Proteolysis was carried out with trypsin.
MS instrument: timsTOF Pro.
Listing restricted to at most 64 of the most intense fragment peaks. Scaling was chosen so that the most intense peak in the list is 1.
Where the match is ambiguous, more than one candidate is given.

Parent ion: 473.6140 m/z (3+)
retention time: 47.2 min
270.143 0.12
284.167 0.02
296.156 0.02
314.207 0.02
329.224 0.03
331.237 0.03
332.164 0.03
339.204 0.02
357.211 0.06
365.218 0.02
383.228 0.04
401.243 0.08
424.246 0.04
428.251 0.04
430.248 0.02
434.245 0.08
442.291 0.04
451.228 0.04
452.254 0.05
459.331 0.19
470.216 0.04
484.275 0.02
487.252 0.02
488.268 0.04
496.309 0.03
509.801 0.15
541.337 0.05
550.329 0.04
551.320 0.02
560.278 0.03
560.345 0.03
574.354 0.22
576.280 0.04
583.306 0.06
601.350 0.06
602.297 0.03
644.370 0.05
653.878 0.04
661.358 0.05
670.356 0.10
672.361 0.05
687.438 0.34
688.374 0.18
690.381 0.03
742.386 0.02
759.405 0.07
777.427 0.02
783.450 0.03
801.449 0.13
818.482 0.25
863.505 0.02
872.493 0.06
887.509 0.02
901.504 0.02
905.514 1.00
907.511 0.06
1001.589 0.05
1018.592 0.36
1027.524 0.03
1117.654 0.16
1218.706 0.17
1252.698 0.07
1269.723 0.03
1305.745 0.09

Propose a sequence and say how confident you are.
LSTVISMIDKLAK
Estimated confidence: 99%

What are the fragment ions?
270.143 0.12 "?"
284.167 0.02 "?"
296.156 0.02 "?"
314.207 0.02 "y3-NH3"
329.224 0.03 "?"
331.237 0.03 "y3"
332.164 0.03 "int(ISM)"
339.204 0.02 "?"
357.211 0.06 "int(IDK)"
365.218 0.02 "?"
383.228 0.04 "b4-H2O"
401.243 0.08 "b4"
424.246 0.04 "?"
428.251 0.04 "int(DKLA)"
430.248 0.02 "?"
434.245 0.08 "?"
442.291 0.04 "?"
451.228 0.04 "?"
452.254 0.05 "?"
459.331 0.19 "y4"
470.216 0.04 "?"
484.275 0.02 "?"
487.252 0.02 "?"
488.268 0.04 "?"
496.309 0.03 "b5-H2O"
509.801 0.15 "y9^2"
541.337 0.05 "?"
550.329 0.04 "y10-H2O^2"
551.320 0.02 "?"
560.278 0.03 "?"
560.345 0.03 "?"
574.354 0.22 "y5"
576.280 0.04 "?"
583.306 0.06 "?"
601.350 0.06 "b6"
602.297 0.03 "?"
644.370 0.05 "y12-H2O^2"
653.878 0.04 "?"
661.358 0.05 "?"
670.356 0.10 "?"
672.361 0.05 "?"
687.438 0.34 "y6"
688.374 0.18 "?"
690.381 0.03 "?"
742.386 0.02 "?"
759.405 0.07 "?"
777.427 0.02 "?"
783.450 0.03 "?"
801.449 0.13 "y7-NH3"
818.482 0.25 "y7"
863.505 0.02 "?"
872.493 0.06 "?"
887.509 0.02 "y8-H2O"
901.504 0.02 "?"
905.514 1.00 "y8"
907.511 0.06 "?"
1001.589 0.05 "y9-NH3"
1018.592 0.36 "y9"
1027.524 0.03 "?"
1117.654 0.16 "y10"
1218.706 0.17 "y11"
1252.698 0.07 "?"
1269.723 0.03 "?"
1305.745 0.09 "y12"

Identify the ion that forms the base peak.
Peak at m/z 905.514, assigned y8: the last 8 residues (SMIDKLAK), charge 1+.

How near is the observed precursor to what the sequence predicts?
Against the calculated m/z of 473.6144, the error is -0.9 ppm.

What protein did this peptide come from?
Small ribosomal subunit protein bS20 (rpsT, A5FA35), residues 48 to 60.